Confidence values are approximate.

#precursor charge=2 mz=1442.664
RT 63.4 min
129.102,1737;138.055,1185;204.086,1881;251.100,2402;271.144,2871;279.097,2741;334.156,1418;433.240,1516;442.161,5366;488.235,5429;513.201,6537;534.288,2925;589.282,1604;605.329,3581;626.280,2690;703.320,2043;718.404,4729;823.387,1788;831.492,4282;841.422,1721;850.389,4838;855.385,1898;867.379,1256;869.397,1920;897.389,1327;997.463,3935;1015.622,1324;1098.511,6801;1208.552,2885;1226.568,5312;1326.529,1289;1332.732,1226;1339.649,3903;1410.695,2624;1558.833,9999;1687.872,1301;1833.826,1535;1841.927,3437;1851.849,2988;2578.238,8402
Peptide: FWTEFNEDQEPETTDAIILATGASAK (prob. 0.90)
Mods: none
Monoisotopic mass: 2883.3450 Da
Explained intensity: 28%
Cleavages seen: 10 of 25
Precursor neutral mass: 2883.313 Da
Order not shown by the fragments: F1-W2, T3-Q9, P11-E12, T13-D15, A16-I17, G22-K26
Explained peaks: 433.240 is y5, 534.288 is y6, 605.329 is y7, 718.404 is y8, 831.492 is y9, 1015.622 is y11, 1332.732 is y14, 1558.833 is y16, 1687.872 is y17, 334.156 is b2, 1326.529 is b10, 129.102 is y1-H2O

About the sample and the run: Protease: trypsin.